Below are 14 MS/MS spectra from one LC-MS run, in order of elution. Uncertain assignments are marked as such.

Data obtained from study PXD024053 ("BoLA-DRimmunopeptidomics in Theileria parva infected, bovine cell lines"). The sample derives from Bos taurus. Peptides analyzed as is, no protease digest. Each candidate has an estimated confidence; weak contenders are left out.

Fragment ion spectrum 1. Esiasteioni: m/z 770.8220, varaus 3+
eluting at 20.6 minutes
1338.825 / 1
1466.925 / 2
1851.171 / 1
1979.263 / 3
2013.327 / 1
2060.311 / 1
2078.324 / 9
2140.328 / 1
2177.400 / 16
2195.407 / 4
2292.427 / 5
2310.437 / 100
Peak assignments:
- 1338.825: b13
- 1466.925: b14
- 1851.171: b18
- 1979.263: b19
- 2060.311: b20-H2O
- 2078.324: b20
- 2140.328: y20
- 2177.400: b21
- 2310.437: precursor
Putative peptide: AVGKNKRLTKGGKKGAKKKVVD - 0.90
Modifications: none
Molecular formula: C101H188N34O27
Precursor mass error: +2.5 ppm
Matched intensity: 93%
Stretches of unproven order: A1-V2, G3-K13, G15-K18

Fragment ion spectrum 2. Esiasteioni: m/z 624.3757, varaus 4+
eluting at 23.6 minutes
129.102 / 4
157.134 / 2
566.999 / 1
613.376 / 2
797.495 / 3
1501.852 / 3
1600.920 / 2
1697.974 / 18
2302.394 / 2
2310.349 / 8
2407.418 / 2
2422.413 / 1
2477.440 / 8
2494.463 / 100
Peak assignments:
- 157.134: a2
- 797.495: b7
- 1501.852: y13
- 1600.920: y14
- 1697.974: y15
- 2302.394: b20
- 2310.349: y20
- 2494.463: precursor
Putative peptide: AILRSQKPVMVKRKPSRPTKSS - 0.60

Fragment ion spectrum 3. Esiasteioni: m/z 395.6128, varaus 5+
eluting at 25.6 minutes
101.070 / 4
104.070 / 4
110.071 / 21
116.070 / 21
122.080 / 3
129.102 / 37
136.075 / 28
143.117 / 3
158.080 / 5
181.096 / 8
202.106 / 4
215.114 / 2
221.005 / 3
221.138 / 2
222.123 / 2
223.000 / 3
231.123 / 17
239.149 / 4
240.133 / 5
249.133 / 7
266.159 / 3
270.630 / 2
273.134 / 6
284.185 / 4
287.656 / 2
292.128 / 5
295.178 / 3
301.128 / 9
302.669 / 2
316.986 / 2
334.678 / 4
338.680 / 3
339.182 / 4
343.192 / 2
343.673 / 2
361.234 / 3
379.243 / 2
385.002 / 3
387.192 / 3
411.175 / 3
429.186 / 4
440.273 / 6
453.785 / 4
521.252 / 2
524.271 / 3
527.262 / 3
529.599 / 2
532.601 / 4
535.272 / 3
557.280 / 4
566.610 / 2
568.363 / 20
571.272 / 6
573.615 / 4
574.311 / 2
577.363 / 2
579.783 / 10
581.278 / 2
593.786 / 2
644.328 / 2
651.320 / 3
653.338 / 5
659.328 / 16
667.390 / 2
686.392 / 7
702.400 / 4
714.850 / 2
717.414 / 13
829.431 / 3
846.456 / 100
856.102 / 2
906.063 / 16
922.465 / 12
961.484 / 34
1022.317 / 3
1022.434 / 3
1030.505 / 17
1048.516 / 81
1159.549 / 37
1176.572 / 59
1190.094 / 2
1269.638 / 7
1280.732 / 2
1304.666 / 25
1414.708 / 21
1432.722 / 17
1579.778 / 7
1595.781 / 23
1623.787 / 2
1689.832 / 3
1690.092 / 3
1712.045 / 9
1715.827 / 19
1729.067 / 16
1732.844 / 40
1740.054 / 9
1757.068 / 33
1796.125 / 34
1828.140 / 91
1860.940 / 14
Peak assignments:
- 101.070: imm Q
- 110.071: imm H
- 136.075: imm Y
- 266.159: internal KH
- 273.134: internal HY-CO
- 292.128: internal YQ
- 301.128: internal HY
- 338.680: y5++
- 361.234: b3-H2O
- 379.243: b3
- 429.186: internal HYQ
- 532.601: y13+++
- 557.280: internal KHYQ
- 579.783: y10-H2O++
- 644.328: y11-NH3++
- 653.338: b5-NH3
- 659.328: y5-NH3
- 829.431: y7-NH3
- 846.456: y7
- 922.465: y15-NH3++
- 961.484: y8
- 1030.505: y9-H2O
- 1048.516: y9
- 1159.549: y10-NH3
- 1176.572: y10
- 1304.666: y11
- 1414.708: y12-H2O
- 1432.722: y12
- 1595.781: y13
- 1715.827: y14-NH3
- 1732.844: y14
- 1860.940: y15
Putative peptide: IKHYQKQSDGLCRRLE - 0.99
Modifications: none
Molecular formula: C84H140N28O25S
Precursor mass error: +0.6 ppm
Matched intensity: 56%
Stretches of unproven order: G10-L11, C12-E16

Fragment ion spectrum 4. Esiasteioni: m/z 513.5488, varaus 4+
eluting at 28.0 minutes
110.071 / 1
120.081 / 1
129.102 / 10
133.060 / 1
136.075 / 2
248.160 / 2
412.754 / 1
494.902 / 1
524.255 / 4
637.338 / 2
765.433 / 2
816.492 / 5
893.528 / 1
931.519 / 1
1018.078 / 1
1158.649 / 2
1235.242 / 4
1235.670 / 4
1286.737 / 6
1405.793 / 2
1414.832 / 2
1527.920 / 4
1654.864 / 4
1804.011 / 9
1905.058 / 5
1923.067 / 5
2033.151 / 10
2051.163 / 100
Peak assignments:
- 110.071: imm H
- 129.102: y1-H2O
- 248.160: y2
- 524.255: b4
- 637.338: b5
- 765.433: b6
- 816.492: y7
- 893.528: b7
- 931.519: y8
- 1158.649: y10
- 1235.670: b10
- 1286.737: y11
- 1405.793: b12
- 1414.832: y12
- 1527.920: y13
- 1804.011: b15
- 1905.058: b16
- 2051.163: precursor
Putative peptide: RTHEIKKQVDGLIRETK - 0.99
Modifications: none
Molecular formula: C88H155N29O27
Precursor mass error: +0.7 ppm
Matched intensity: 84%
Stretches of unproven order: R1-E4, Q8-V9, G11-L12, I13-E15

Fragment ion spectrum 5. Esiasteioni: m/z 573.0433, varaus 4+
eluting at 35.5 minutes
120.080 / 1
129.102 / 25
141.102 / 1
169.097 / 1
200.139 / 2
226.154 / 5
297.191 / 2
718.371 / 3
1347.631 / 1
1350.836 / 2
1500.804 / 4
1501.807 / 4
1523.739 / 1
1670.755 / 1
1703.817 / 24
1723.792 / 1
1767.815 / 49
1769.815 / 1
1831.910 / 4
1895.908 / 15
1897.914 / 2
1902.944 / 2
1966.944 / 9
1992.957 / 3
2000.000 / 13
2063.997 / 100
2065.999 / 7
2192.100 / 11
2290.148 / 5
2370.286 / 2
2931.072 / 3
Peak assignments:
- 141.102: internal PA-CO
- 169.097: internal PA
- 200.139: internal AK
- 226.154: b2
- 297.191: internal KPA
- 718.371: y6
- 1523.739: y13
- 1670.755: y14
- 1703.817: y15-CH4SO
- 1767.815: y15
- 1831.910: y16-CH4SO
- 1895.908: y16
- 1902.944: y17-CH4SO
- 1966.944: y17
- 2000.000: y18-CH4SO
- 2063.997: y18
- 2192.100: y19
Putative peptide: PKPAKPM(+15.99)SQMRMATPMLMRA - 0.40; or PKPAKPMSQMRM(+15.99)ATPMLMRA - 0.25; or PKPAKPMSQM(+15.99)RMATPMLMRA - 0.20
Localization is not certain.

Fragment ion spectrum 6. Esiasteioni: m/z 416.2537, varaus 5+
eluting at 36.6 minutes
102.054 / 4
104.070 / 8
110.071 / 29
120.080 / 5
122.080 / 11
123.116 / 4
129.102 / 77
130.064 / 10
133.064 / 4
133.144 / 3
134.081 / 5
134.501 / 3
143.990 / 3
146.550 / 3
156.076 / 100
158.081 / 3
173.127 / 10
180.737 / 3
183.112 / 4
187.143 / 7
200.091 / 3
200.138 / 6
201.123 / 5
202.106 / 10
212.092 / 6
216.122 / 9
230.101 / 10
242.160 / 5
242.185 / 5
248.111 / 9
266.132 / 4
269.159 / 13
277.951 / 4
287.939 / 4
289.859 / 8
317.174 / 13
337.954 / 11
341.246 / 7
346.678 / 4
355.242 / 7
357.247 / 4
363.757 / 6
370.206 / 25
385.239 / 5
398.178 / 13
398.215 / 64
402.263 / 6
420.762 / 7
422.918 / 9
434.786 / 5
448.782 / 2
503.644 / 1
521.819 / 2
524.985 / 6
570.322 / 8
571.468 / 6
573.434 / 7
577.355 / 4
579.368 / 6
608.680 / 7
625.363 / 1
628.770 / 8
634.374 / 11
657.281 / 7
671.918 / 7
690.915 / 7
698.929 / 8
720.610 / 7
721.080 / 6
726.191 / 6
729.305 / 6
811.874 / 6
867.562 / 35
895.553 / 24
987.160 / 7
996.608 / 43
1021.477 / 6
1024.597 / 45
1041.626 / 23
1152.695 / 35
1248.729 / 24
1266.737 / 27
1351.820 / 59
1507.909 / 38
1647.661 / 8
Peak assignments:
- 102.054: imm E
- 110.071: imm H
- 156.076: y1
- 242.160: b4++
- 269.159: y2
- 355.242: b6++
- 370.206: y3
- 422.918: b10+++
- 570.322: y5
- 579.368: b5-NH3
- 625.363: b10-NH3++
- 867.562: a7
- 895.553: b7
- 996.608: a8
- 1024.597: b8
- 1152.695: b9
- 1248.729: b10-H2O
- 1266.737: b10
- 1507.909: b12
Putative peptide: VARRLIWEKNLKTVTLH - 0.99
Modifications: none
Molecular formula: C95H161N29O23
Precursor mass error: +0.1 ppm
Matched intensity: 44%
From protein: Cathepsin S (CTSS, P25326)
Location: 46-62
Taxon: Bos taurus
Stretches of unproven order: V1-R4, L11-K12, T13-V14

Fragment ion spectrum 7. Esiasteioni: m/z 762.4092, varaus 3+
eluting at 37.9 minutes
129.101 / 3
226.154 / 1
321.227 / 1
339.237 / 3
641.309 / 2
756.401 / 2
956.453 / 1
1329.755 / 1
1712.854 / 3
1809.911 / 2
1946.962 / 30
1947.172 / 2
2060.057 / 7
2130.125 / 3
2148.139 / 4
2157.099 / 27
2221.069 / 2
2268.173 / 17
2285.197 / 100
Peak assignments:
- 226.154: b2
- 321.227: b3-H2O
- 339.237: b3
- 641.309: y6
- 756.401: precursor-H2O+++
- 956.453: y9
- 1329.755: b11
- 1712.854: y15
- 1946.962: y17
- 2060.057: y18
- 2130.125: b19
- 2157.099: y19
- 2285.197: precursor
Putative peptide: KPLPHPRAWFVSLDGRSNAH - 0.90
Modifications: none
Molecular formula: C104H157N33O26
Precursor mass error: +3.5 ppm
Matched intensity: 86%
From protein: Family with sequence similarity 171 member A1 (FAM171A1, F1MJA5)
Location: 706-725
Taxon: Bos taurus
Stretches of unproven order: P4-H5, P6-V11, S12-D14, G15-A19

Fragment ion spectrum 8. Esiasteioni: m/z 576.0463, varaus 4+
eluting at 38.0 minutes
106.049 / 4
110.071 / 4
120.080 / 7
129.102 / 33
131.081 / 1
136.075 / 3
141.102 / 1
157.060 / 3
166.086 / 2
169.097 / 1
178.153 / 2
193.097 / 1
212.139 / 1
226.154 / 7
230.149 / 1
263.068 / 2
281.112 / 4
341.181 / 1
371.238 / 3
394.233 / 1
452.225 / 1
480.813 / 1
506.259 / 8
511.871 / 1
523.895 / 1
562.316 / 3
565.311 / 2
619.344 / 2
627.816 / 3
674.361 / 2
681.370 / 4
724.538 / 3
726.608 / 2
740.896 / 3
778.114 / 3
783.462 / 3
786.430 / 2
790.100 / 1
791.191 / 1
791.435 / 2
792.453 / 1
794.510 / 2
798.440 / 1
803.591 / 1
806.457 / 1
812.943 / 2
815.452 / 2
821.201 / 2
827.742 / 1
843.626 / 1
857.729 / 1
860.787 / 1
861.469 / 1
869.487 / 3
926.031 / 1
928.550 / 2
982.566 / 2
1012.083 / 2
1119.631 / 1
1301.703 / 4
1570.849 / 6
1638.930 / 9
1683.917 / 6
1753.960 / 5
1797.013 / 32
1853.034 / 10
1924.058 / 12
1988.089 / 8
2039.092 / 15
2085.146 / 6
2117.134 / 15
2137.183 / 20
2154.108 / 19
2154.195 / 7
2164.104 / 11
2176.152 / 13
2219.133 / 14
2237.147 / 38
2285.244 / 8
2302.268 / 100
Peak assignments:
- 110.071: imm H
- 120.080: imm F
- 263.068: b2
- 783.462: y6
- 1638.930: y13
- 1753.960: y14
- 1853.034: y15
- 1924.058: y16
- 2039.092: y17
- 2154.108: y18
Putative peptide: M(+15.99)DDAVDKTVRSFHHLRKVM - 0.90
Modifications: oxidation on M1
Molecular formula: C98H161N31O29S2
Precursor mass error: +1.9 ppm
Matched intensity: 16%
From protein: Sterol-4-alpha-carboxylate 3-dehydrogenase, decarboxylating (NSDHL, Q3ZBE9)
Location: 338-356
Taxon: Bos taurus
Stretches of unproven order: K7-H13, H14-M19

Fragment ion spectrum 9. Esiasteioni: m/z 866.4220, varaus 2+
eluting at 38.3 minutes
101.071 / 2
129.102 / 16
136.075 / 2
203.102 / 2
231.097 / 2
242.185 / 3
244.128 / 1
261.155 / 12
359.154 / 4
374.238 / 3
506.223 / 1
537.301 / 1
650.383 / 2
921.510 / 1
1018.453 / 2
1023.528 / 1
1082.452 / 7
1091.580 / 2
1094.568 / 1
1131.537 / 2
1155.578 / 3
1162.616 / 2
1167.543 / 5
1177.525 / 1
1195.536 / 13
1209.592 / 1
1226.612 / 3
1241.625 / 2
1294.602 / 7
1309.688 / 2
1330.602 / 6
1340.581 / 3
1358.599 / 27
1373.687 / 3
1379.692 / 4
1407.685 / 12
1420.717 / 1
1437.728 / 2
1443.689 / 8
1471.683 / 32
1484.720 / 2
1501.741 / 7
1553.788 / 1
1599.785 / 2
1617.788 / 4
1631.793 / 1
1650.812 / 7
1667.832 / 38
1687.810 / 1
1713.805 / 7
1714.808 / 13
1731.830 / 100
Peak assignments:
- 101.071: imm Q
- 136.075: imm Y
- 203.102: a2
- 231.097: b2
- 244.128: y2-NH3
- 261.155: y2
- 359.154: b3
- 374.238: y3
- 506.223: b4
- 537.301: y4
- 650.383: y5
- 921.510: y7
- 1018.453: b9-CH4SO
- 1082.452: b9
- 1091.580: y9-CH4SO
- 1131.537: b10-CH4SO
- 1155.578: y9
- 1162.616: y10-CH4SO
- 1167.543: a10
- 1177.525: b10-H2O
- 1195.536: b10
- 1209.592: y10-NH3
- 1226.612: y10
- 1294.602: b11-CH4SO
- 1309.688: y11-CH4SO
- 1330.602: a11
- 1340.581: b11-H2O
- 1358.599: b11
- 1373.687: y11
- 1407.685: b12-CH4SO
- 1443.689: a12
- 1471.683: b12
- 1484.720: y12-NH3
- 1501.741: y12
- 1599.785: b13
- 1731.830: precursor
Putative peptide: TEQFASM(+15.99)RDLYIKN - 0.99
Modifications: oxidation on M7
Molecular formula: C75H118N20O25S
Precursor mass error: -0.2 ppm
Matched intensity: 74%
Stretches of unproven order: T1-E2, S6-M7, R8-D9

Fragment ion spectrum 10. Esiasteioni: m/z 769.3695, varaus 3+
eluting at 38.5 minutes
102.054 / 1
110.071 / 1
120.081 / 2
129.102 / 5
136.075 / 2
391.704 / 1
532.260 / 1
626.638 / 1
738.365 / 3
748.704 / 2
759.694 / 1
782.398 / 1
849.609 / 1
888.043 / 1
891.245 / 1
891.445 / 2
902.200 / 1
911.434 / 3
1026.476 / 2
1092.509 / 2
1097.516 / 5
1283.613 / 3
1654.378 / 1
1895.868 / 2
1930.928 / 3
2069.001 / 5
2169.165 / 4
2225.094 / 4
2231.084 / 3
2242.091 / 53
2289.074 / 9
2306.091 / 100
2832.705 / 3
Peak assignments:
- 102.054: imm E
- 110.071: imm H
- 136.075: imm Y
- 391.704: y6++
- 532.260: y4
- 782.398: y6
- 911.434: y7
- 1026.476: y8
- 1092.509: b10-H2O
- 1097.516: y9
- 1283.613: y11
- 1930.928: b17
- 2231.084: b19
- 2306.091: precursor
Putative peptide: SPSM(+15.99)RATYLSVADEHLRHYG - 0.90
Modifications: oxidation on M4
Molecular formula: C99H152N30O32S
Precursor mass error: -1.9 ppm
Matched intensity: 56%
From protein: Protein tweety homolog (TTYH2, A7YWH0)
Location: 509-528
Taxon: Bos taurus
Stretches of unproven order: S1-L9, S10-V11, H15-L16, H18-Y19

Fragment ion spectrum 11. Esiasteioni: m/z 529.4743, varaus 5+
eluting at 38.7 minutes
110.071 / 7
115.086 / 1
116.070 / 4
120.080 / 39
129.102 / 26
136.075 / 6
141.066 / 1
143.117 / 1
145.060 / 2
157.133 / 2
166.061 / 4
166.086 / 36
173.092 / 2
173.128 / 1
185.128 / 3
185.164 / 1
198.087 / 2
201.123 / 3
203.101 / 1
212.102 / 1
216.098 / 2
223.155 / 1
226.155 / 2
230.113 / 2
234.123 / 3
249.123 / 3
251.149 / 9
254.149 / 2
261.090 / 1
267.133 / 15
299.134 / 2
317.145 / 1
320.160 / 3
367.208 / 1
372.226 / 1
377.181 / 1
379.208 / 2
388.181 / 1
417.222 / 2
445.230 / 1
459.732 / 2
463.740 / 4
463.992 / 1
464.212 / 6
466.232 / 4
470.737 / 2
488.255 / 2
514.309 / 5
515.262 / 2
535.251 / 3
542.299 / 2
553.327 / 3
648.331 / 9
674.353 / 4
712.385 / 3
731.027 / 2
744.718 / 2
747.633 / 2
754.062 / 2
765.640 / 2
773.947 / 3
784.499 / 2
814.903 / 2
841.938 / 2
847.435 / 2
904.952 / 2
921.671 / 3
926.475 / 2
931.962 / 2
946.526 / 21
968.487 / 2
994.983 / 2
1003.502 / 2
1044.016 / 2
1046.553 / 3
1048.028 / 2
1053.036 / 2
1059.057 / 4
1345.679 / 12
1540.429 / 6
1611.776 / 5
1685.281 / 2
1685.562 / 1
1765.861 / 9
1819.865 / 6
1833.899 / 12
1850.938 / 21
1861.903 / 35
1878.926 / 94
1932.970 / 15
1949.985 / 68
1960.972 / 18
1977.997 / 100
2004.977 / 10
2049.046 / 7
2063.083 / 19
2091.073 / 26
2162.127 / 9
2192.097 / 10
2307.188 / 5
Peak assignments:
- 110.071: imm H
- 120.080: imm F
- 136.075: imm Y
- 145.060: internal SG
- 157.133: internal LA-CO
- 166.086: y1
- 173.092: internal AT
- 185.128: internal LA
- 198.087: internal ASG-H2O
- 212.102: internal GAT-H2O
- 216.098: internal ASG
- 223.155: a2
- 230.113: internal GAT
- 249.123: y2-H2O
- 251.149: b2
- 267.133: y2
- 317.145: internal SGAT
- 320.160: y3-H2O
- 377.181: y4-H2O
- 379.208: b3
- 464.212: y5-H2O
- 535.251: y6-H2O
- 648.331: y7-H2O
- 847.435: b14++
- 946.526: b8
- 1345.679: b11
- 1850.938: a16
- 1861.903: b16-NH3
- 1878.926: b16
- 1960.972: b17-NH3
- 1977.997: b17
- 2063.083: a18
- 2091.073: b18
- 2162.127: b19
Putative peptide: IHQKRAPDFHDKYGNAVLASGATF - 0.90
Modifications: none
Molecular formula: C119H179N35O34
Precursor mass error: -0.1 ppm
Matched intensity: 63%
Stretches of unproven order: I1-H2, K4-D8, F9-D11, K12-G14, N15-A16, S20-A22

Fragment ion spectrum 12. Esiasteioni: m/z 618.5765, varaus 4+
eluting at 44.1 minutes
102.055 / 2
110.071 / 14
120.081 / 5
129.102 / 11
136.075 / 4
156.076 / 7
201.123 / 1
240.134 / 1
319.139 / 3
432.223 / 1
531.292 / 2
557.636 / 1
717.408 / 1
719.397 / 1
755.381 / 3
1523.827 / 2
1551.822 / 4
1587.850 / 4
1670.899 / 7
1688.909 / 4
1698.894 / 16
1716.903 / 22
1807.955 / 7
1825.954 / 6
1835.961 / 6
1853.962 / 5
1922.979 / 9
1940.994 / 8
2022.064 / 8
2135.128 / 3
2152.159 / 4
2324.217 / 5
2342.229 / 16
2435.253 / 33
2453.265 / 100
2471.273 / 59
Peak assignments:
- 102.055: a1
- 110.071: imm H
- 120.081: imm F
- 136.075: imm Y
- 156.076: y1
- 319.139: y2
- 432.223: y3
- 531.292: y4
- 755.381: y6
- 1551.822: b13-H2O
- 1688.909: a14
- 1698.894: b14-H2O
- 1716.903: b14
- 1835.961: b15-H2O
- 1853.962: b15
- 1922.979: b16-H2O
- 1940.994: b16
- 2022.064: b17-H2O
- 2135.128: b18-H2O
- 2324.217: y19-H2O
- 2342.229: y19
- 2471.273: precursor
Putative peptide: EPAERYIKDRTLPFHSVIYH - 0.90
Modifications: none
Molecular formula: C114H171N31O31
Precursor mass error: +0.5 ppm
Matched intensity: 53%
From protein: Disintegrin and metalloproteinase domain-containing protein 10 (ADAM10, Q10741)
Location: 138-157
Taxon: Bos taurus
Stretches of unproven order: P2-F14

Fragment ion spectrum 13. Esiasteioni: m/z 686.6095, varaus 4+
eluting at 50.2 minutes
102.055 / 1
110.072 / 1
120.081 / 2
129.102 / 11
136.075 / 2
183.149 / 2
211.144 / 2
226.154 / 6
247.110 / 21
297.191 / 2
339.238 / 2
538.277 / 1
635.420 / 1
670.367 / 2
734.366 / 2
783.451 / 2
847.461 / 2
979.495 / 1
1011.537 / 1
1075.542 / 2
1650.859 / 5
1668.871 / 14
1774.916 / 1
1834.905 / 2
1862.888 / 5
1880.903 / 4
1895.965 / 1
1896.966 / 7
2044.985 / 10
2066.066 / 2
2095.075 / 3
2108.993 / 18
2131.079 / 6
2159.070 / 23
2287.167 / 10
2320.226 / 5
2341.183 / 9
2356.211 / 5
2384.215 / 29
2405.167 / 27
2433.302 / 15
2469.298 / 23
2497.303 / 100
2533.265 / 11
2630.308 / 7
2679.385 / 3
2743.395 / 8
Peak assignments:
- 183.149: a2
- 211.144: b2
- 226.154: internal PK
- 247.110: y2
- 297.191: internal KPA
- 339.238: b3
- 538.277: y9++
- 635.420: b6
- 670.367: y6-CH4SO
- 734.366: y6
- 783.451: y7-CH4SO
- 1075.542: y9
- 1650.859: b15-H2O
- 1668.871: b15
- 1862.888: y16-H2O
- 1880.903: y16
- 1896.966: b17
- 2044.985: y18-CH4SO
- 2108.993: y18
- 2320.226: b21-CH4SO
- 2341.183: y21-CH4SO
- 2356.211: a21
- 2384.215: b21
- 2405.167: y21
- 2433.302: b22-CH4SO
- 2469.298: a22
- 2497.303: b22
- 2533.265: y22
- 2630.308: y23
- 2743.395: precursor
Putative peptide: LPKPAKPMSQMRMATPMLM(+15.99)RALPM - 0.90
Modifications: oxidation on M19
Molecular formula: C118H207N33O29S6
Precursor mass error: +1.0 ppm
Matched intensity: 82%
Stretches of unproven order: P4-K6, P7-M8, S9-T15, P16-M17, M19-A21, P23-M24

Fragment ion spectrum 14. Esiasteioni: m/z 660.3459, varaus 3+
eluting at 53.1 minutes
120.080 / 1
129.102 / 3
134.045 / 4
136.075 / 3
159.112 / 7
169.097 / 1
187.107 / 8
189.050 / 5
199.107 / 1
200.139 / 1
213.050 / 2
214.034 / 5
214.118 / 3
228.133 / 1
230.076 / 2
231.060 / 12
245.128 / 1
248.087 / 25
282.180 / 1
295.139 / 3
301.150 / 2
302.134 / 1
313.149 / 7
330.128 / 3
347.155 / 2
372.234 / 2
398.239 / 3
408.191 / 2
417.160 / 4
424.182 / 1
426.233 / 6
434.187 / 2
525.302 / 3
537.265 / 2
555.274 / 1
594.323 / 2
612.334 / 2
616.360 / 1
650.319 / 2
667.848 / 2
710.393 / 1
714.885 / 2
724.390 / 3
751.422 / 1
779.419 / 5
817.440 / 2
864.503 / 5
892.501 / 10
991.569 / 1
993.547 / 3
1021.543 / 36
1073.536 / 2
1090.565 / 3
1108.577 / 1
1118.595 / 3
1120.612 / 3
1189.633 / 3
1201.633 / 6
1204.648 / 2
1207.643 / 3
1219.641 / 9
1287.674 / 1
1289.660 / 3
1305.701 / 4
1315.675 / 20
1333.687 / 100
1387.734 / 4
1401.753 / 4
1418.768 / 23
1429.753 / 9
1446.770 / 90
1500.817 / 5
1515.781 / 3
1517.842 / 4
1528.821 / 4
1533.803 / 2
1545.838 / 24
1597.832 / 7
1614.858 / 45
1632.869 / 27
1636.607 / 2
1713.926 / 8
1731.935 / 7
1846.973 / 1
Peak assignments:
- 120.080: imm F
- 134.045: y1
- 136.075: imm Y
- 159.112: internal VS-CO
- 169.097: internal VS-H2O
- 187.107: internal VS
- 199.107: b2-NH3
- 200.139: internal NI-CO
- 214.118: internal VN
- 228.133: internal NI
- 230.076: y2-H2O
- 231.060: y2-NH3
- 245.128: internal PF
- 248.087: y2
- 295.139: internal PTN-H2O
- 301.150: internal SVN
- 313.149: internal PTN
- 330.128: y3-NH3
- 347.155: y3
- 372.234: b3
- 408.191: internal PFY
- 417.160: y4-NH3
- 426.233: internal PTNI
- 434.187: y4
- 525.302: internal PTNIV
- 612.334: internal PTNIVS
- 616.360: b5
- 650.319: internal PFYIE
- 714.885: b12-H2O++
- 751.422: a6
- 779.419: b6
- 864.503: a7
- 892.501: b7
- 993.547: a8
- 1021.543: b8
- 1118.595: b9
- 1201.633: b10-H2O
- 1219.641: b10
- 1315.675: b11-H2O
- 1333.687: b11
- 1418.768: a12
- 1429.753: b12-NH3
- 1446.770: b12
- 1517.842: a13
- 1528.821: b13-NH3
- 1545.838: b13
- 1614.858: b14-H2O
- 1632.869: b14
- 1713.926: b15-H2O
- 1731.935: b15
Putative peptide: SKRPFYIEPTNIVSVND - 0.99
Modifications: none
Molecular formula: C89H139N23O28
Precursor mass error: -0.1 ppm
Matched intensity: 86%
From protein: Neutral amino acid transporter 9 (SLC38A9, A0A3Q1MJ94)
Location: 94-110
Taxon: Bos taurus
Stretches of unproven order: S1-R3, P4-F5